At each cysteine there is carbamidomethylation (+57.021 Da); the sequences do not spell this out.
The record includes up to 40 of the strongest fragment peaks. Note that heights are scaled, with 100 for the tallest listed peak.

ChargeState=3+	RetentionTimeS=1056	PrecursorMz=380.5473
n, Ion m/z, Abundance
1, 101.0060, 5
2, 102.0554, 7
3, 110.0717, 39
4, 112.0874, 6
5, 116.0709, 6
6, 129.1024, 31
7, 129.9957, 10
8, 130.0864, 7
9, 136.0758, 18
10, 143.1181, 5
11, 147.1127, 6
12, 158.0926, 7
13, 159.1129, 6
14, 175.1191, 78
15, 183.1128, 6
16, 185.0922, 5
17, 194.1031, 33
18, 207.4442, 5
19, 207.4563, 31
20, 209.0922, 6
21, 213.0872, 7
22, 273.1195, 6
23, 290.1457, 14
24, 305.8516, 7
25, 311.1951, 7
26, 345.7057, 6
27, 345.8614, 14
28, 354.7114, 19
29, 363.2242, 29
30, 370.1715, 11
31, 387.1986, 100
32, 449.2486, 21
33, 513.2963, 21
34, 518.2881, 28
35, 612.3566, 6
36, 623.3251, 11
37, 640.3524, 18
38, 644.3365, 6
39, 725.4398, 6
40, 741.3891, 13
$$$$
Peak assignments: 175.12 y1 +R, 290.15 y2 +D, 387.20 y3 +P, 194.10 y3(2+), 644.34 y6 +SGI, 741.39 y7 +P, 449.25 y8(2+) +R, 513.30 y9(2+) +K, 640.35 b6, 158.09 y1-NH3, 273.12 y2-NH3, 370.17 y3-NH3, 623.33 b6-NH3, 612.36 a6, 185.09 int. PS, 213.09 int. PD, 112.09 immonium R-NH3
Top hit: NKRPSGIPDR
Probability correct: 99%
Next best: none
PTMs: none
Chemical formula: C47H82N18O15
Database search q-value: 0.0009
Species: Homo sapiens
Measured neutral mass: 1138.620 Da
Order not shown by the fragments: S5-G6

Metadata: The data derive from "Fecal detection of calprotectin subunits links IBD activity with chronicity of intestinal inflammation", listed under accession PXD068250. Sample from Homo sapiens. Stool supernatant co-immunoprecipitation with S100A8 or S100A9 antibodies on magnetic beads, formic acid elution, trypsin digestion with DTT/iodoacetamide; some samples spiked with heavy peptides; LC-MS/MS on Orbitrap Eclipse. Protein digestion was performed with trypsin. Instrument: Orbitrap Eclipse (fragmentation by HCD).